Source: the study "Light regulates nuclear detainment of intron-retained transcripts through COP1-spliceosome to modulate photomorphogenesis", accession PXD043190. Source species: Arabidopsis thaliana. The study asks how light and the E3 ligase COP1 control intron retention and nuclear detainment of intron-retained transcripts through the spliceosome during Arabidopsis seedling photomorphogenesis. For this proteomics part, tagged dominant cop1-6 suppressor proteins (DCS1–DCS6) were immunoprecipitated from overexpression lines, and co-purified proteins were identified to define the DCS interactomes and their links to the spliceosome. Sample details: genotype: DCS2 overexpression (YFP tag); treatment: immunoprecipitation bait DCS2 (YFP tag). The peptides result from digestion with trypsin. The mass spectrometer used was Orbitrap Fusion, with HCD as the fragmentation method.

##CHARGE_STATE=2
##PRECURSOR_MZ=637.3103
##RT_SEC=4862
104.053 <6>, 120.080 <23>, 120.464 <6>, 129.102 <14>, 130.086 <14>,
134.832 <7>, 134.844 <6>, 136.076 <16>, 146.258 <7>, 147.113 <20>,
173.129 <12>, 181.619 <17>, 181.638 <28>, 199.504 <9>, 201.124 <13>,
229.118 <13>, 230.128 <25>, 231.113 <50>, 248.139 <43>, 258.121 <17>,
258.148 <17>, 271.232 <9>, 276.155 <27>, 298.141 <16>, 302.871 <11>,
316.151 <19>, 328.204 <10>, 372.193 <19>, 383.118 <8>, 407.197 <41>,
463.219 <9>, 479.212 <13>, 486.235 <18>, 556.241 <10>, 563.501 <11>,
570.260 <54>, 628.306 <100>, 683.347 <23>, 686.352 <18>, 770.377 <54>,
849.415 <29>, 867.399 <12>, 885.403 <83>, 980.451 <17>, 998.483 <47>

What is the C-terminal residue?
K, that is, lysine.

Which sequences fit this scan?
1. QFLDSIYMEK [99%]

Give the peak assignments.
104.053 immonium M | 120.080 immonium F | 129.102 y1-18 | 130.086 y1-17 | 136.076 immonium Y | 147.113 y1 | 173.129 internal SI-28 | 201.124 internal SI | 229.118 internal LD | 248.139 a2 | 258.121 b2-18 | 258.148 y2-18 | 276.155 y2 | 298.141 internal LDS-18 | 316.151 internal LDS | 372.193 b3-17 | 407.197 y3 | 463.219 internal FLDS | 479.212 internal DSIY | 486.235 b4-18 | 570.260 y4 | 628.306 p-18(2+) | 683.347 y5 | 686.352 b6-18 | 770.377 y6 | 849.415 b7-18 | 867.399 y7-18 | 885.403 y7 | 980.451 b8-18

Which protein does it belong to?
Importin subunit beta-1 (KPNB1, Q9FJD4), residues 794 to 803; the same sequence is also encoded elsewhere (other genes: 1).

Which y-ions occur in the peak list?
y1, y2, y3, y4, y5, y6 and y7.